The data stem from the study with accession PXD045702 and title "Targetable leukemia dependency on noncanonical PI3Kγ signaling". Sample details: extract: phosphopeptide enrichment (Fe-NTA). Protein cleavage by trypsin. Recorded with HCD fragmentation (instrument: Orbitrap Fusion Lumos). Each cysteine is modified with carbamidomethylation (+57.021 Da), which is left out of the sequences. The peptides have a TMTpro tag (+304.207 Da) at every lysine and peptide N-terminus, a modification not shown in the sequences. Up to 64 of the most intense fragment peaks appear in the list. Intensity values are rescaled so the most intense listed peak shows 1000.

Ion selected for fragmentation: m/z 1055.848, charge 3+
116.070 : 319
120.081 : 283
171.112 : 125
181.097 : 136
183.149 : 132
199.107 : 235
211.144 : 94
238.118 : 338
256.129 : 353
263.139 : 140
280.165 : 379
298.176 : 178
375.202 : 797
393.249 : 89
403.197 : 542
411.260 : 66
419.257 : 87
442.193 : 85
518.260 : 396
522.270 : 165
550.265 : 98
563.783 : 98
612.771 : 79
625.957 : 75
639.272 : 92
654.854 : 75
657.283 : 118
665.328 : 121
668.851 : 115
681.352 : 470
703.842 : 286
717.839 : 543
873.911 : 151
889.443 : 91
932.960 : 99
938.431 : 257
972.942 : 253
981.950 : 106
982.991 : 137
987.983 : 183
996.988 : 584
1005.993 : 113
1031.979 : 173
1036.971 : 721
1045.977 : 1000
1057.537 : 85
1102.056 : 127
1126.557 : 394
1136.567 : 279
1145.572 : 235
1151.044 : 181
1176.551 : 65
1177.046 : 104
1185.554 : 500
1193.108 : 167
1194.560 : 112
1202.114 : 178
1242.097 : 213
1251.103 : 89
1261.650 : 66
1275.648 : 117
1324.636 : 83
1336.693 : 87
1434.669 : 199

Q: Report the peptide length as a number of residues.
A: It has 25 residues.

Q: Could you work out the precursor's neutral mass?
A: Evaluating 3 × (m/z − 1.00728) gives 3164.522 Da.

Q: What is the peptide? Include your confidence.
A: NFDGYRS(ph)PLPTNESQPLSLFPTGFP
ID confidence: 0.99

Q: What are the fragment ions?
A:
116.070  y1
120.081  immonium F
171.112  int(PT-CO)
181.097  int(PT-H2O)
183.149  int(PL-CO)
199.107  int(PT)
211.144  int(PL)
238.118  int(PTG-H2O)
256.129  int(PTG)
263.139  y2
280.165  int(PLS-H2O)
298.176  int(PLS)
403.197  y4-H2O
411.260  int(PLSL)
419.257  b1
442.193  int(PTNE)
518.260  y5
563.783  b7-H3PO4^2
612.771  b7^2
657.283  int(PTNESQ)
665.328  y6
668.851  b9-H3PO4^2
681.352  b3
717.839  b9^2
873.911  b12^2
889.443  b13-H3PO4^2
932.960  b14-H3PO4^2
938.431  b13^2
972.942  b14-H2O^2
981.950  b14^2
996.988  b15-H3PO4^2
1036.971  b15-H2O^2
1045.977  b15^2
1057.537  b6
1102.056  b17-H3PO4^2
1126.557  b7-H3PO4
1145.572  b18-H3PO4^2
1151.044  b17^2
1185.554  b18-H2O^2
1194.560  b18^2
1202.114  b19-H3PO4^2
1242.097  b19-H2O^2
1251.103  b19^2
1275.648  b20-H3PO4^2
1324.636  b20^2
1336.693  b9-H3PO4
1434.669  b9

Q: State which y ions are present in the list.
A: y1, y2, y5 and y6.

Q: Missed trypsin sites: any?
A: Yes, 1: after R6.

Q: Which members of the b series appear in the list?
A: b1, b3, b6, b7, b9, b12, b13, b14, b15, b17, b18, b19 and b20.

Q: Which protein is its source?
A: BCAS3 microtubule associated cell migration factor (BCAS3, Q9H6U6), residues 904 to 928.